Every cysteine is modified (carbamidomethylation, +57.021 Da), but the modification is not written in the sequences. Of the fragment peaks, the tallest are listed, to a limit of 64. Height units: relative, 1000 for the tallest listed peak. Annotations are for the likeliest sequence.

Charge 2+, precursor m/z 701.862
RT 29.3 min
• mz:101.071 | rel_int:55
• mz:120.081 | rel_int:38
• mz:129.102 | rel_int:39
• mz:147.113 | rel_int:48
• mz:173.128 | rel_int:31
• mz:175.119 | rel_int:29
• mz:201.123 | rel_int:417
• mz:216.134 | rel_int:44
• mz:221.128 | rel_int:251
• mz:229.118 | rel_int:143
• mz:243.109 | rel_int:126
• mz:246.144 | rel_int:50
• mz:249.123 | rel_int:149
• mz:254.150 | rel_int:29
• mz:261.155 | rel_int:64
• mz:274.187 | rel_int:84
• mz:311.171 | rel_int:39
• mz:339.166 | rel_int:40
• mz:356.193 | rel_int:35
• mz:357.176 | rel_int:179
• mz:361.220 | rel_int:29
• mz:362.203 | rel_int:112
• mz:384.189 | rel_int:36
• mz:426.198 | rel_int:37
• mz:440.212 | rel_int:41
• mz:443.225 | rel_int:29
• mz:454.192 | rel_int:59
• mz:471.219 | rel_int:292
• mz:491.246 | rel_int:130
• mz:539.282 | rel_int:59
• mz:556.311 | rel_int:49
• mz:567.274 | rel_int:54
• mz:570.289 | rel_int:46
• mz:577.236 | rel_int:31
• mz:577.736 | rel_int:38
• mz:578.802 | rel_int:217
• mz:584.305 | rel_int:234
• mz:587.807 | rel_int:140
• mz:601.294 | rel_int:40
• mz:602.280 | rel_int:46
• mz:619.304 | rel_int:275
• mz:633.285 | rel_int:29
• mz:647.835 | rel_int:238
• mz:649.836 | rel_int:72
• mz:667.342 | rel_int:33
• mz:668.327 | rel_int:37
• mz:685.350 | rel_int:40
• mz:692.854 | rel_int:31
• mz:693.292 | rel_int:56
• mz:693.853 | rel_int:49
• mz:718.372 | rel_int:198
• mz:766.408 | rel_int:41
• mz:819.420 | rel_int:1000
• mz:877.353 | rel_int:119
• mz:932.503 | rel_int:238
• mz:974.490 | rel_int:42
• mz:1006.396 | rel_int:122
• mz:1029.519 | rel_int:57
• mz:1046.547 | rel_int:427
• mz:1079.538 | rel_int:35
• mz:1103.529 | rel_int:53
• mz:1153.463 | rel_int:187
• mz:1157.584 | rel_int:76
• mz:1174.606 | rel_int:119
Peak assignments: 147.113 [y1]; 261.155 [y2]; 362.203 [y3]; 491.246 [y4]; 619.304 [y5]; 718.372 [y6]; 819.420 [y7]; 932.503 [y8]; 1046.547 [y9]; 1174.606 [y10]; 587.807 [y10^2]; 229.118 [b2]; 357.176 [b3]; 471.219 [b4]; 584.305 [b5]; 685.350 [b6]; 129.102 [y1-H2O]; 601.294 [y5-H2O]; 602.280 [y5-NH3]; 1029.519 [y9-NH3]; 1157.584 [y10-NH3]; 578.802 [y10-H2O^2]; 339.166 [b3-H2O]; 454.192 [b4-NH3]; 567.274 [b5-NH3]; 667.342 [b6-H2O]; 668.327 [b6-NH3]; 766.408 [b7-H2O]; 201.123 [a2]; 443.225 [a4]; 556.311 [a5]; 692.854 [prec-H2O^2]; 243.109 [internal-QN]; 356.193 [internal-IQN]; 101.071 [Imm-Q]
Proposed peptide: DIQNITVQETNK (almost certain)
PTMs: none
Chemical formula: C58H99N17O23
Theoretical neutral mass: 1401.7100 Da
Matched intensity: 71%
Neutral mass: 1401.709 Da

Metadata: Sample details: run type: standard. Fragment ions were generated by HCD. The peptides are synthetic standards.